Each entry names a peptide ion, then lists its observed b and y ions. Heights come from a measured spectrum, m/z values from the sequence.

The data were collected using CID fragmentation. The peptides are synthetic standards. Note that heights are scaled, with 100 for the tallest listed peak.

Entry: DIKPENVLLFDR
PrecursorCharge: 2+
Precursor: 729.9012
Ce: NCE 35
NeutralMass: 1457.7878
Peak	m/z	rel. int.	annotation
1	229.118	1	b2
2	290.146	1	y2
3	349.179	1	b6²⁺
4	357.213	1	b3
5	437.214	3	y3
6	454.266	1	b4
7	455.256	1	b8²⁺
8	503.272	1	y8²⁺
9	550.298	3	y4
10	551.798	7	y9²⁺
11	583.309	1	b5
12	585.332	1	b10²⁺
13	615.846	51	y10²⁺
14	663.382	5	y5
15	672.388	50	y11²⁺
16	697.352	1	b6
17	762.451	2	y6
18	796.420	1	b7
19	876.494	3	y7
20	909.504	1	b8
21	1005.536	2	y8
22	1022.588	1	b9
23	1102.589	100	y9
24	1169.656	1	b10
25	1230.684	1	y10
26	1284.683	3	b11
27	1343.768	1	y11
//

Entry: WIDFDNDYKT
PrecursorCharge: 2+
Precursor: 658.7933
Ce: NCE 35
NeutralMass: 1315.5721
Peak	m/z	rel. int.	annotation
1	248.160	5	y2
2	300.171	17	b2
3	378.164	1	y6²⁺
4	411.224	12	y3
5	415.198	7	b3
6	451.698	1	y7²⁺
7	509.212	1	y8²⁺
8	526.251	3	y4
9	562.266	3	b4
10	565.754	1	y9²⁺
11	599.264	3	b9²⁺
12	640.294	10	y5
13	677.293	4	b5
14	755.321	10	y6
15	791.336	2	b6
16	902.389	16	y7
17	906.363	15	b7
18	1017.416	100	y8
19	1069.426	17	b8
20	1130.500	5	y9
21	1197.521	3	b9
//

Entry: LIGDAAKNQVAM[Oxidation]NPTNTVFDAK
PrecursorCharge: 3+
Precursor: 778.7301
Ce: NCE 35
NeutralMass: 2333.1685
Peak	m/z	rel. int.	annotation
1	218.150	1	y2
2	227.175	1	b2
3	284.197	1	b3
4	290.160	1	y5²⁺
5	333.177	5	y3
6	335.200	1	b7²⁺
7	392.222	1	b8²⁺
8	399.224	3	b4
9	448.230	1	y8²⁺
10	456.251	2	b9²⁺
11	470.261	4	b5
12	480.245	10	y4
13	496.756	10	y9²⁺
14	505.785	3	b10²⁺
15	541.298	10	b6
16	541.304	10	b11²⁺
17	553.777	6	y10²⁺
18	579.314	5	y5
19	614.821	9	b12²⁺
20	627.295	10	y11²⁺
21	662.814	25	y12²⁺
22	669.393	3	b7
23	671.843	29	b13²⁺
24	680.361	8	y6
25	712.348	5	y13²⁺
26	720.369	2	b14²⁺
27	770.893	1	b15²⁺
28	783.436	1	b8
29	794.404	6	y7
30	827.914	3	b16²⁺
31	833.399	4	y15²⁺
32	878.438	7	b17²⁺
33	895.452	7	y8
34	897.446	12	y16²⁺
35	911.495	7	b9
36	927.973	6	b18²⁺
37	932.965	16	y17²⁺
38	968.483	14	y18²⁺
39	992.505	52	y9
40	1001.507	7	b19²⁺
41	1010.563	14	b10
42	1025.997	6	y19²⁺
43	1054.507	100	y20²⁺
44	1059.020	11	b20²⁺
45	1081.600	11	b11
46	1094.539	9	b21²⁺
47	1106.548	17	y10
48	1111.050	3	y21²⁺
49	1228.635	4	b12
50	1253.583	6	y11
51	1324.620	5	y12
52	1342.678	5	b13
53	1423.689	1	y13
54	1540.779	1	b15
55	1654.822	1	b16
56	1665.790	1	y15
57	1755.869	1	b17
//

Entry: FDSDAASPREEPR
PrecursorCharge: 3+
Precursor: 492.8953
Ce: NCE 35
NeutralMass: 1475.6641
Peak	m/z	rel. int.	annotation
1	175.119	1	y1
2	201.111	1	y3²⁺
3	263.103	17	b2
4	272.172	10	y2
5	350.135	2	b3
6	392.209	2	y6²⁺
7	401.214	1	y3
8	435.725	10	y7²⁺
9	465.162	3	b4
10	471.244	9	y8²⁺
11	474.215	1	b9²⁺
12	506.762	13	y9²⁺
13	530.257	2	y4
14	536.199	1	b5
15	538.736	1	b10²⁺
16	564.276	10	y10²⁺
17	603.257	3	b11²⁺
18	607.792	100	y11²⁺
19	665.305	22	y12²⁺
20	694.268	1	b7
21	783.411	1	y6
22	791.321	1	b8
23	870.443	1	y7
24	941.480	1	y8
25	947.422	1	b9
//

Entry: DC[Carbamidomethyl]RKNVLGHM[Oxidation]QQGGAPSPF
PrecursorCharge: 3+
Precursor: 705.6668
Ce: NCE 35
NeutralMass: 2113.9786
Peak	m/z	rel. int.	annotation
1	263.139	23	y2
2	276.065	1	b2
3	350.171	1	y3
4	387.190	1	b6²⁺
5	432.166	1	b3
6	443.732	1	b7²⁺
7	447.224	9	y4
8	472.243	1	b8²⁺
9	518.261	1	y5
10	560.261	1	b4
11	575.282	1	y6
12	586.761	1	y11²⁺
13	614.290	2	b10²⁺
14	615.272	1	y12²⁺
15	632.304	2	y7
16	671.814	1	y13²⁺
17	674.304	3	b5
18	678.319	2	b11²⁺
19	721.348	1	y14²⁺
20	742.348	4	b12²⁺
21	760.362	1	y8
22	770.859	2	b13²⁺
23	773.372	1	b6
24	778.370	4	y15²⁺
25	799.370	5	b14²⁺
26	834.888	79	b15²⁺
27	842.417	1	y16²⁺
28	883.415	5	b16²⁺
29	886.456	3	b7
30	888.421	1	y9
31	920.468	1	y17²⁺
32	926.931	100	b17²⁺
33	943.478	1	b8
34	975.457	1	b18²⁺
35	1000.483	1	y18²⁺
36	1035.456	1	y10
37	1080.537	1	b9
38	1172.515	1	y11
39	1227.572	1	b10
40	1229.537	1	y12
41	1342.621	1	y13
42	1355.631	1	b11
//

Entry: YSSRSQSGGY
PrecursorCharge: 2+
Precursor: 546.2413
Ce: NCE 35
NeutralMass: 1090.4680
Peak	m/z	rel. int.	annotation
1	182.081	46	y1
2	239.103	52	y2
3	251.103	24	b2
4	296.124	18	y3
5	338.135	6	b3
6	355.167	3	b6²⁺
7	377.678	2	y7²⁺
8	383.156	47	y4
9	421.194	5	y8²⁺
10	427.194	6	b8²⁺
11	455.704	67	b9²⁺
12	464.710	42	y9²⁺
13	494.236	25	b4
14	511.215	17	y5
15	581.268	10	b5
16	598.247	16	y6
17	709.326	100	b6
18	754.348	9	y7
19	796.358	55	b7
20	841.380	68	y8
21	853.380	44	b8
22	910.401	50	b9
23	928.412	25	y9
//

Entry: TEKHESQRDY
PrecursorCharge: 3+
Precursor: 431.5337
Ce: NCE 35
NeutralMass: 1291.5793
Peak	m/z	rel. int.	annotation
1	182.081	16	y1
2	231.098	35	b2
3	248.629	1	b4²⁺
4	291.138	2	y4²⁺
5	297.108	4	y2
6	313.151	6	b5²⁺
7	334.654	15	y5²⁺
8	356.667	19	b6²⁺
9	359.193	17	b3
10	399.175	5	y6²⁺
11	420.696	22	b7²⁺
12	453.209	14	y3
13	467.704	41	y7²⁺
14	496.251	4	b4
15	498.746	2	b8²⁺
16	531.752	100	y8²⁺
17	556.260	41	b9²⁺
18	581.268	13	y4
19	596.273	21	y9²⁺
20	625.294	1	b5
21	668.300	17	y5
22	797.342	4	y6
23	934.401	3	y7
//

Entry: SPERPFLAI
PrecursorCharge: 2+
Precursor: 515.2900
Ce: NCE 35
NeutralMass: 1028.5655
Peak	m/z	rel. int.	annotation
1	185.092	2	b2
2	203.139	8	y2
3	284.148	1	b5²⁺
4	314.135	1	b3
5	316.223	1	y3
6	414.224	6	b7²⁺
7	423.248	1	y7²⁺
8	449.743	100	b8²⁺
9	463.292	1	y4
10	470.236	8	b4
11	471.774	5	y8²⁺
12	560.344	5	y5
13	567.289	1	b5
14	714.357	4	b6
15	716.445	2	y6
16	827.441	21	b7
17	845.488	2	y7
18	898.478	18	b8
19	942.541	1	y8
//

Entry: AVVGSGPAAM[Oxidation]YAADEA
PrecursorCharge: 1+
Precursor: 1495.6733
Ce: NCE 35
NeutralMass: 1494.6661
Peak	m/z	rel. int.	annotation
1	471.256	1	b6
2	476.199	1	y5
3	568.309	3	b7
4	639.262	7	y6
5	639.346	7	b8
6	710.383	12	b9
7	786.297	16	y7
8	857.335	29	y8
9	857.419	29	b10
10	928.372	5	y9
11	1020.482	23	b11
12	1025.424	38	y10
13	1082.446	51	y11
14	1091.519	37	b12
15	1162.556	55	b13
16	1169.478	15	y12
17	1226.499	100	y13
18	1277.583	60	b14
19	1325.568	68	y14
20	1406.626	84	b15
21	1424.636	1	y15
//

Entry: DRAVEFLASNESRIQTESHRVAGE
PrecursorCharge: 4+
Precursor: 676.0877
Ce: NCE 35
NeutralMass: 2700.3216
Peak	m/z	rel. int.	annotation
1	205.082	1	y2
2	223.454	1	y6³⁺
3	252.465	1	y7³⁺
4	266.148	1	y5²⁺
5	272.135	1	b2
6	276.119	3	y3
7	286.145	1	b5²⁺
8	295.479	2	y8³⁺
9	329.161	1	y9³⁺
10	334.677	7	y6²⁺
11	343.172	1	b3
12	359.680	5	b6²⁺
13	375.187	1	y4
14	378.193	10	y7²⁺
15	409.542	2	y11³⁺
16	416.222	12	b7²⁺
17	442.241	9	b4
18	442.715	9	y8²⁺
19	451.740	7	b8²⁺
20	461.576	1	y12³⁺
21	490.587	3	y13³⁺
22	492.579	2	b13³⁺
23	493.239	4	y9²⁺
24	495.256	3	b9²⁺
25	530.274	4	b14³⁺
26	531.289	9	y5
27	533.601	5	y14³⁺
28	552.278	4	b10²⁺
29	557.268	4	y10²⁺
30	571.283	26	b5
31	571.615	26	y15³⁺
32	572.960	2	b15³⁺
33	600.626	40	y16³⁺
34	606.643	9	b16³⁺
35	613.810	5	y11²⁺
36	616.799	12	b11²⁺
37	624.305	33	y17³⁺
38	649.657	12	b17³⁺
39	660.315	10	b12²⁺
40	662.000	18	y18³⁺
41	668.347	21	y6
42	691.860	5	y12²⁺
43	711.022	6	y19³⁺
44	718.352	54	b6
45	735.376	40	y13²⁺
46	738.365	8	b13²⁺
47	755.379	17	y7
48	776.388	17	b20³⁺
49	799.898	35	y14²⁺
50	809.411	12	b21³⁺
51	831.436	36	b7
52	852.097	20	b23³⁺
53	856.919	55	y15²⁺
54	858.937	13	b15²⁺
55	862.772	11	y23³⁺
56	884.422	10	y8
57	900.435	100	y16²⁺
58	902.473	20	b8
59	909.461	3	b16²⁺
60	935.954	88	y17²⁺
61	973.982	6	b17²⁺
62	985.470	10	y9
63	989.505	5	b9
64	992.496	6	y18²⁺
65	1017.498	4	b18²⁺
66	1066.030	2	y19²⁺
67	1103.548	1	b10
68	1113.528	1	y10
69	1130.551	1	y20²⁺
70	1180.085	1	y21²⁺
71	1215.604	1	y22²⁺
72	1226.612	1	y11
73	1232.591	1	b11
//

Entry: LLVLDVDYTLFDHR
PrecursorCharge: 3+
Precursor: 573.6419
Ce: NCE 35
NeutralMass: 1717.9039
Peak	m/z	rel. int.	annotation
1	175.119	1	y1
2	214.106	1	y3²⁺
3	227.175	15	b2
4	312.178	1	y2
5	326.244	4	b3
6	344.182	1	y5²⁺
7	394.706	1	y6²⁺
8	427.205	1	y3
9	439.328	2	b4
10	476.238	1	y7²⁺
11	533.751	1	y8²⁺
12	554.355	1	b5
13	583.285	2	y9²⁺
14	640.799	11	y10²⁺
15	653.423	1	b6
16	687.357	1	y5
17	697.341	37	y11²⁺
18	746.875	100	y12²⁺
19	768.450	1	b7
20	772.903	1	b13²⁺
21	788.405	1	y6
22	803.417	8	y13²⁺
23	931.513	1	b8
24	951.468	1	y7
25	1032.561	1	b9
26	1066.495	1	y8
27	1145.645	1	b10
28	1165.564	1	y9
29	1280.591	1	y10
30	1407.741	1	b12
//

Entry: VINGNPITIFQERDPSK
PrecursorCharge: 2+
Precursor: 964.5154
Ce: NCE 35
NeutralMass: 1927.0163
Peak	m/z	rel. int.	annotation
1	327.203	3	b3
2	331.198	38	y3
3	384.224	5	b4
4	446.225	9	y4
5	498.267	10	b5
6	560.293	7	y9²⁺
7	595.320	9	b6
8	602.326	20	y5
9	610.817	9	y10²⁺
10	667.359	5	y11²⁺
11	708.404	9	b7
12	715.886	28	y12²⁺
13	731.368	17	y6
14	772.907	19	y13²⁺
15	799.420	15	b14²⁺
16	801.418	48	y14²⁺
17	809.452	21	b8
18	847.947	33	b15²⁺
19	858.439	57	y15²⁺
20	859.427	48	y7
21	891.463	61	b16²⁺
22	914.981	31	y16²⁺
23	922.536	27	b9
24	1006.495	52	y8
25	1069.604	4	b10
26	1119.579	19	y9
27	1197.663	16	b11
28	1220.627	41	y10
29	1326.705	7	b12
30	1333.711	1	y11
31	1430.764	46	y12
32	1482.806	11	b13
33	1544.807	2	y13
34	1597.833	100	b14
35	1601.828	3	y14
36	1694.886	3	b15
37	1715.871	3	y15
38	1781.918	6	b16
//

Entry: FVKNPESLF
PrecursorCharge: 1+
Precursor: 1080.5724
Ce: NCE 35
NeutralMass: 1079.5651
Peak	m/z	rel. int.	annotation
1	489.282	27	b4
2	495.245	1	y4
3	592.298	30	y5
4	706.341	15	y6
5	715.377	10	b6
6	802.409	6	b7
7	834.436	20	y7
8	915.493	100	b8
9	933.504	3	y8
//